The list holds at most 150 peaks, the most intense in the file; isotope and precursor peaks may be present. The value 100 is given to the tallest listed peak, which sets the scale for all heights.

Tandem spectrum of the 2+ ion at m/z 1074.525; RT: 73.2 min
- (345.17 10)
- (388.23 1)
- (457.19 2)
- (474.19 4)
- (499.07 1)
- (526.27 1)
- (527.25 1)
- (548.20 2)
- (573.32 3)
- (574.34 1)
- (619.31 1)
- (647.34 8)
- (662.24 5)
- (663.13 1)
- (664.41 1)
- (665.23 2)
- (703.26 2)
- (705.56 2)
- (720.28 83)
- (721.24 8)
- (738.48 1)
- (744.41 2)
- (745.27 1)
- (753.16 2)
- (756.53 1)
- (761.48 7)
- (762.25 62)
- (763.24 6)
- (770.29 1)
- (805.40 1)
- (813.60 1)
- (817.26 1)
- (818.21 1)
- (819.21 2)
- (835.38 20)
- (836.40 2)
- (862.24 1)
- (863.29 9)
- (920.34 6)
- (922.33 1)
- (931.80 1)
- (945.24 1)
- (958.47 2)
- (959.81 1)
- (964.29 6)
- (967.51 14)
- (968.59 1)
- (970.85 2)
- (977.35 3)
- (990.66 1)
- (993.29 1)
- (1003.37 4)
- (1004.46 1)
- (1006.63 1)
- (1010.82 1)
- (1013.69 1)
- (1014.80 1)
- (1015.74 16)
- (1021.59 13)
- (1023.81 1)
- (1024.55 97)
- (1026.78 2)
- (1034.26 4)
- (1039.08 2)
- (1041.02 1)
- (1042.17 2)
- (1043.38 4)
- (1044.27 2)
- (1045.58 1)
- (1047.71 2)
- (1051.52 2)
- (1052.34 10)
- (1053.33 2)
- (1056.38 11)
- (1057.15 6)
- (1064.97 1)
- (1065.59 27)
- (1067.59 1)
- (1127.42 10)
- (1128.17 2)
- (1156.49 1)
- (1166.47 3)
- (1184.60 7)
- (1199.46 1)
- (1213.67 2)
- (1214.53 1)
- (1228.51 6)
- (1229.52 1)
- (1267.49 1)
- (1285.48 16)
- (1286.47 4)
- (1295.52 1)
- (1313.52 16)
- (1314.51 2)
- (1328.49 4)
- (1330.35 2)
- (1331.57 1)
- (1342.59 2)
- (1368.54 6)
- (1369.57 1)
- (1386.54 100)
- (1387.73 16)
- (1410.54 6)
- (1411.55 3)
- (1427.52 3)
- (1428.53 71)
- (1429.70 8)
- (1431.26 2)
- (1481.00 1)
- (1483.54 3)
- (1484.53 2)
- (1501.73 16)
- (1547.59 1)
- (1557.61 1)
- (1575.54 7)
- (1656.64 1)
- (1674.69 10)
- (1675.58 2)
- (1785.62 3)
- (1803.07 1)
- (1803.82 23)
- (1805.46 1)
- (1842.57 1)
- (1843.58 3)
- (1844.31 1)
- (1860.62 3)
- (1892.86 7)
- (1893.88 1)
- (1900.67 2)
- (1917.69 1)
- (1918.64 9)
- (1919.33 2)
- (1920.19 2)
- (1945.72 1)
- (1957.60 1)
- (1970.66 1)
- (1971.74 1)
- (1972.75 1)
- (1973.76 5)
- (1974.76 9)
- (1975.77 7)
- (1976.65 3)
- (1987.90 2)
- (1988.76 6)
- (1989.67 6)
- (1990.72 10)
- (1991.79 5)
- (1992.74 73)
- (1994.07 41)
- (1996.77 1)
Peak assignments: 345.17 y3 +GLR | 474.19 y4 +E | 573.32 y5 +V | 720.28 y6 +F | 835.38 y7 +D | 964.29 y8 +E | 1127.42 y9 +Y | 1228.51 y10 +T | 1285.48 y11 +G | 1386.54 y12 +T | 1501.73 y13 +D | 647.34 b2 +(+304.21)-NK(+100.02) | 762.25 b3 +D | 863.29 b4 +T | 920.34 b5 +G | 1021.59 b6 +T | 1184.60 b7 +Y | 1313.52 b8 +E | 1428.53 b9 +D | 1575.54 b10 +F | 1674.69 b11 +V | 1803.82 b12 +E | 1860.62 b13 +G | 1973.76 b14 +L | 1368.54 y12-18 | 1483.54 y13-18 | 1003.37 b6-18 | 1166.47 b7-18 | 1410.54 b9-18 | 1785.62 b12-18 | 1065.59 p-18^2+ | 574.34 y5 13C | 721.24 y6 13C | 763.24 b3 13C | 836.40 y7 13C | 1229.52 y10 13C | 1286.47 y11 13C | 1314.51 b8 13C | 1387.73 y12 13C | 1429.70 b9 13C | 1675.58 b11 13C
Rank 1: (+304.21)-NK(+100.02)DTGTYEDFVEGLR
Certainty: fairly confident
Other contenders: none in contention
Modified residues: a TMTpro tag on the N-terminus and succinylation on K2
Elemental formula: C87[13C]7H143N21[15N]2O34
Matched intensity: 56%
Cleavages seen: 13 of 14
Source protein: Myosin light chain 3 (MYL3, P08590)
Residues: 124-138
Protein's organism: Homo sapiens
Neutral mass: 2147.035 Da
Residues whose order the peaks leave open: N1-K2

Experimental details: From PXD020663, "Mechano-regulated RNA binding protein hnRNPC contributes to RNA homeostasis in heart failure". Taxonomy: Homo sapiens. Protease for the digest: trypsin. Instrument used: Orbitrap Fusion Lumos. Fragmentation used: CID. MS2 resolution: low (0.5 m/z tolerance).